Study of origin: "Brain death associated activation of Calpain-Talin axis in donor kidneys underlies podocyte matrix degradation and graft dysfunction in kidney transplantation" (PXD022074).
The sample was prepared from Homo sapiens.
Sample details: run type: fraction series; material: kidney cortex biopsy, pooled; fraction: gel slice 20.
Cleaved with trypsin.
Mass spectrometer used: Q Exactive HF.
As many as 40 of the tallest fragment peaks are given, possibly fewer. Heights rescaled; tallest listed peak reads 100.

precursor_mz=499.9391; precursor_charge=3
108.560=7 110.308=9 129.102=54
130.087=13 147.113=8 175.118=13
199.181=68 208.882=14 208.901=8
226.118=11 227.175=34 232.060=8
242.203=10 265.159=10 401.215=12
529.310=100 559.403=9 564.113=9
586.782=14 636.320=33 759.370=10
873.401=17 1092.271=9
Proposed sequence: ILVGNKNDDPERK
Est. probability: 0.99
Mods: none
Calculated monoisotopic mass: 1496.7947 Da
Error: +0.5 ppm
Matched intensity: 75%
Bond coverage: 6 of 12
Protein match: Ras-related protein Rab-35 (RAB35, Q15286)
Protein positions: 116-128
Neutral mass: 1496.795 Da
Residues whose order the peaks leave open: G4-K6, P10-R12
Annotated peaks:
- y1-H2O, 129.102
- y1-NH3, 130.087
- y1, 147.113
- a2, 199.181
- b2, 227.175
- y4 2+, 265.159
- y4, 529.310
- y10 2+, 586.782
- y11 2+, 636.320
- y6, 759.370
- y7, 873.401